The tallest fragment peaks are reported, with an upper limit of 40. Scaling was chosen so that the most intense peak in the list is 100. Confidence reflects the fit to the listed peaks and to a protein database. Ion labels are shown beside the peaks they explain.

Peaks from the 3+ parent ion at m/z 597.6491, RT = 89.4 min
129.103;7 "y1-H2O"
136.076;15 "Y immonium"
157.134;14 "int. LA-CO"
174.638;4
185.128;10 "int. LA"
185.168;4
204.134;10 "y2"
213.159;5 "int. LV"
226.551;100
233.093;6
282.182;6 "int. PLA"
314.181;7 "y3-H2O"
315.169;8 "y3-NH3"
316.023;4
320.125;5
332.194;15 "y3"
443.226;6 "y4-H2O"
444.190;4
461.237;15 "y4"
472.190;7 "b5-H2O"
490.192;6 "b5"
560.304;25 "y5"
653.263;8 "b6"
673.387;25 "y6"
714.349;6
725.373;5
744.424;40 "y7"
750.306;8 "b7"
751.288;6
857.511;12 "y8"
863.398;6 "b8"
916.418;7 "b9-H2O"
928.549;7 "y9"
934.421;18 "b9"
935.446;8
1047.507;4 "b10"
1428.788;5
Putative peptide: YGPGDYPLAIALVEQGK
Confidence: high
PTMs: none
Chemical formula: C83H127N19O25
Calculated mass: 1789.9251 Da
Error: +0.2 ppm
Intensity explained: 65%
Measured neutral mass: 1789.925 Da
Order not fixed by the main ion series: Y1-D5, G16-K17

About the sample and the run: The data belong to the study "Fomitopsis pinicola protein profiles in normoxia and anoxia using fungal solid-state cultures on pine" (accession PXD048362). Derived from Fomitopsis pinicola. Proteolytic enzyme: trypsin. Spectra were acquired on Orbitrap Exploris 480.